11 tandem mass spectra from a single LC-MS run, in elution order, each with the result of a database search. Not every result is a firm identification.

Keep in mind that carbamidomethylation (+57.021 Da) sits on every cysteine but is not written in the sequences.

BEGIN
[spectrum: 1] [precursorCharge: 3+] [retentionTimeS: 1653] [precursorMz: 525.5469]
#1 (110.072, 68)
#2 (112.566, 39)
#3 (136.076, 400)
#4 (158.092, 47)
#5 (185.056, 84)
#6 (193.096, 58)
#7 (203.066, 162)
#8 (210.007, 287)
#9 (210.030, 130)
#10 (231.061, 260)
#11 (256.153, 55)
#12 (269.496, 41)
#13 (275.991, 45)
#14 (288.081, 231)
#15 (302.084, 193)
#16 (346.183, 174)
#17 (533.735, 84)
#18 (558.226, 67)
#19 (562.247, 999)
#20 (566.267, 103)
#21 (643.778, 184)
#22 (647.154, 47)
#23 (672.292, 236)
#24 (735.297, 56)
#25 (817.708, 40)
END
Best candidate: DDGYGGGRDDGYGGGR isolated at M+1 (very likely, 90%)
Assignments: y_4+ (346.183), y_6+ (566.267), y_11++ (533.735), y_12++ (562.247), y_13++ (643.778), y_14++ (672.292), b_2+ (231.061), b_3+ (288.081), y_1-NH3+ (158.092), a_2+ (203.066), Imm-Y (136.076)

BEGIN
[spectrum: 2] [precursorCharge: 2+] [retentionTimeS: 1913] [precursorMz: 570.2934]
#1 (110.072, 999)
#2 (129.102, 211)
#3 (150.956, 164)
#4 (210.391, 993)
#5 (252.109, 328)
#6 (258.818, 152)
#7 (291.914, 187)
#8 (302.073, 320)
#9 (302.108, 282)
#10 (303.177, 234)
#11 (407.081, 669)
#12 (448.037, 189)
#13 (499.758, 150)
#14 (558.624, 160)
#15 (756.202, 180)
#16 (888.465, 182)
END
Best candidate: HNTLLEEQR (toss-up, 40%)
Assignments: y_2+ (303.177), y_7+ (888.465), b_2+ (252.109), Imm-H (110.072)

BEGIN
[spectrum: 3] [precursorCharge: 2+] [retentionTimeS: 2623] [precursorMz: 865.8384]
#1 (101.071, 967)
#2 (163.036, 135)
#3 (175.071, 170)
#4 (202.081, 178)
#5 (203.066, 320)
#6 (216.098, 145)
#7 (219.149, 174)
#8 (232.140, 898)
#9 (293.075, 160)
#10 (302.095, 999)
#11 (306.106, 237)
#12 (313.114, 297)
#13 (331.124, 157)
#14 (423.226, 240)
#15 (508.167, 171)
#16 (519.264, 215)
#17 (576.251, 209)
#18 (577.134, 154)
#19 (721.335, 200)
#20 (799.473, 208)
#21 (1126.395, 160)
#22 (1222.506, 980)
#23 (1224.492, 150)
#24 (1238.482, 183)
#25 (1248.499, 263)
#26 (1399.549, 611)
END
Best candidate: SNEDSM(ox)CQEVEMQK (long shot, 20%); or SNEDSMCQEVEM(ox)QK (long shot, 15%)
The peaks do not settle the modification site.
Assignments, assuming the first: b_2+ (202.081), b_3+ (331.124), b_3-H2O+ (313.114), Imm-Q (101.071)

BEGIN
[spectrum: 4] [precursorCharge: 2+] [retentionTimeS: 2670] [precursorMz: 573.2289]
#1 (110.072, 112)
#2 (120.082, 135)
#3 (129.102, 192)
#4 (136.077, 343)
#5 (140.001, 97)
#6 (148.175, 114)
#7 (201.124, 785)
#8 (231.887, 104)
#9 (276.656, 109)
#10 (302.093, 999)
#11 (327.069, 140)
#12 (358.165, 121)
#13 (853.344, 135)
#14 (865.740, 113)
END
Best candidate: YECGTESSGR (toss-up, 60%)
Assignments: y_8+ (853.344), Imm-Y (136.077)

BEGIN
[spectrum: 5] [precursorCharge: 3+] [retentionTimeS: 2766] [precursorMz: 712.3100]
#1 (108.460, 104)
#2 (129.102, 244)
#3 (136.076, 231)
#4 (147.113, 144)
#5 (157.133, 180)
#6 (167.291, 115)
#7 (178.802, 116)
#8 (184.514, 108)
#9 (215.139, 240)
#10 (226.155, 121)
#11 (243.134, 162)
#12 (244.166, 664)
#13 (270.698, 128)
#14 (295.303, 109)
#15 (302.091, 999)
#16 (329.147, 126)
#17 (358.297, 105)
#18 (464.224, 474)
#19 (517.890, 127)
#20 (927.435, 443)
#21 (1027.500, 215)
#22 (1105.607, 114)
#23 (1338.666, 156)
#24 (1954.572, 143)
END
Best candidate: unknown

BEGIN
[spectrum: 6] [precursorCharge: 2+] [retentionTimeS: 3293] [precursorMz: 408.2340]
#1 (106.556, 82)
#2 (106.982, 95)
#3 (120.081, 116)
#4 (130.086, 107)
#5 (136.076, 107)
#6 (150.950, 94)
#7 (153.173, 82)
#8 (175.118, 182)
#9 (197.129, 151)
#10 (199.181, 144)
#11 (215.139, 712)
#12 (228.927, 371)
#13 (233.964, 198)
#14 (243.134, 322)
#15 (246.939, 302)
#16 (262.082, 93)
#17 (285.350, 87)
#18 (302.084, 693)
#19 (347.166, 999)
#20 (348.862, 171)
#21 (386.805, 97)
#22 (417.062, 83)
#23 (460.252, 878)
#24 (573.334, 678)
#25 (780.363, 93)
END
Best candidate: no reliable match

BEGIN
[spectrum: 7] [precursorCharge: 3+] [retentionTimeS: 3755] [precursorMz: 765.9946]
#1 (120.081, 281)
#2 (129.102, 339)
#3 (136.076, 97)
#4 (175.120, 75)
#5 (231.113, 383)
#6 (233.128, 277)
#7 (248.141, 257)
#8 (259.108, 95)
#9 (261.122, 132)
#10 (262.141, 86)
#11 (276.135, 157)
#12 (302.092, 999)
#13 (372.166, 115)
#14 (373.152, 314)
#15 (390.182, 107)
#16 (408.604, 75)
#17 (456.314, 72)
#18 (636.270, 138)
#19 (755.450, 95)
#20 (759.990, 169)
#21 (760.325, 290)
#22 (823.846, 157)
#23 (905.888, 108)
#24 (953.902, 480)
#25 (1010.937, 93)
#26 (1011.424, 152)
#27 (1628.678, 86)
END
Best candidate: QFNPYFVDEEKDSM(ox)NSSKD (toss-up, 60%)
Assignments: y_2+ (262.141), y_14++ (823.846), y_16++ (953.902), y_16+++ (636.270), y_17++ (1010.937), b_2+ (276.135), b_3+ (390.182), y_14-H2O+ (1628.678), b_2-NH3+ (259.108), b_3-H2O+ (372.166), b_3-NH3+ (373.152), a_2+ (248.141), parent-H2O+++ (759.990), parent-NH3+++ (760.325), internal PY-CO (233.128), internal PY (261.122), Imm-F (120.081), Imm-Y (136.076)

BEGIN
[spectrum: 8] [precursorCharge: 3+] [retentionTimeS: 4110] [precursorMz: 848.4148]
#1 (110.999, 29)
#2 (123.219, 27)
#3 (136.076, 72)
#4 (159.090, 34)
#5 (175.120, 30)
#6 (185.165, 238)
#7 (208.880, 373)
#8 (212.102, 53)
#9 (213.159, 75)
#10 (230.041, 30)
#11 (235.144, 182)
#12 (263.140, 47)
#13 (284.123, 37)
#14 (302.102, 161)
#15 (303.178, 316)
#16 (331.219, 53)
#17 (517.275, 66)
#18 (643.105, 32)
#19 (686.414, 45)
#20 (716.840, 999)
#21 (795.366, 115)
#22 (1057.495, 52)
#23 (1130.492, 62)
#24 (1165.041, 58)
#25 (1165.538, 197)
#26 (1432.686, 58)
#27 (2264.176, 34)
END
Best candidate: no confident match

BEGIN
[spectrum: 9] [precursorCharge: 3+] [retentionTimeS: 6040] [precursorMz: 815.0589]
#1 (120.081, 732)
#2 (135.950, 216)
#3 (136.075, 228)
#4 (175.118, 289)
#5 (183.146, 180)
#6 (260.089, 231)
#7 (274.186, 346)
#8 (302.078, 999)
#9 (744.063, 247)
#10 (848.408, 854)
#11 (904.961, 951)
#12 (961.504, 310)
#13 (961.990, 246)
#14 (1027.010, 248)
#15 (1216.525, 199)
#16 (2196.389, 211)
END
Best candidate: DGSMMILGQWFYRPEEAEKR (very likely, 90%)
Assignments: y_1+ (175.118), y_13++ (848.408), y_14++ (904.961), y_15++ (961.504), y_16++ (1027.010), b_3+ (260.089), Imm-F (120.081), Imm-Y (136.075)

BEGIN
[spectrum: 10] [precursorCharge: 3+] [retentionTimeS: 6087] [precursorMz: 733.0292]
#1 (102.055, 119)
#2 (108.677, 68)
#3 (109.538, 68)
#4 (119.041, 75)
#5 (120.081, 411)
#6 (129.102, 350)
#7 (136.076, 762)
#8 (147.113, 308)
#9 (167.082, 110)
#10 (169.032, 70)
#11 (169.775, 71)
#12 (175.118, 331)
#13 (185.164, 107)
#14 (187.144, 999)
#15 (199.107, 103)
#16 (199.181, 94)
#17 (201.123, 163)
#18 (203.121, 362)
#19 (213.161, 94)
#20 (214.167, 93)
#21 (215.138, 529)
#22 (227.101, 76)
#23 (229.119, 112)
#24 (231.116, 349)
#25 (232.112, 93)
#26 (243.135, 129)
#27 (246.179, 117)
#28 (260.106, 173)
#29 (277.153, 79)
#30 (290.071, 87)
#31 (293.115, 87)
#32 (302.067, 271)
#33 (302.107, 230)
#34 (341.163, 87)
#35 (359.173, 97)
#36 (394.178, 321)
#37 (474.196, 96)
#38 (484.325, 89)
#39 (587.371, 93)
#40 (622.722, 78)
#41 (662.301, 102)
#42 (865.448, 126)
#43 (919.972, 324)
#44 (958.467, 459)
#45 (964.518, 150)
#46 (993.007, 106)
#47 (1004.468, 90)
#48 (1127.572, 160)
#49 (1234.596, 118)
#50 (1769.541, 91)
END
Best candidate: QMVPEWVEAYVDYNGLKR (very likely, 90%)
Assignments: y_1+ (175.118), y_7+ (865.448), y_8+ (964.518), y_9+ (1127.572), b_2+ (260.106), b_3+ (359.173), b_3-H2O+ (341.163), a_2+ (232.112), Imm-E (102.055), Imm-Y (136.076)

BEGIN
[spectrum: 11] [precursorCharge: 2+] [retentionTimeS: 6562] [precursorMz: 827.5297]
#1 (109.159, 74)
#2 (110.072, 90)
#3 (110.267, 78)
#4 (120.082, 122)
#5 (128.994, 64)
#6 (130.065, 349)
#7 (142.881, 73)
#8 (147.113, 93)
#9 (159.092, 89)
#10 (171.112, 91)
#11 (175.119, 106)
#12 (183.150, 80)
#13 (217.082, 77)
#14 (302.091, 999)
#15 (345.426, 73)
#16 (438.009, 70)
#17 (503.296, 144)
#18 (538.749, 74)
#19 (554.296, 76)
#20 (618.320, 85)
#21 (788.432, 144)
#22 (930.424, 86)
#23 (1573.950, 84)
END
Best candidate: not identified

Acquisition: Taxonomy: Arabidopsis thaliana. Atlas of the proteome and phosphoproteome of 30 tissues of Arabidopsis thaliana Col-0, with protein complex profiling by size-exclusion chromatography in leaf, flower and root, and a seed protein chase experiment with cycloheximide or MG132 over 8 to 24 h. Each sample was deeply fractionated offline, so runs are fractions of samples. Sample conditions: strain: Columbia-0; genotype: wild type. Proteins were cut into peptides with trypsin. MS/MS on Q Exactive HF, fragmentation by HCD.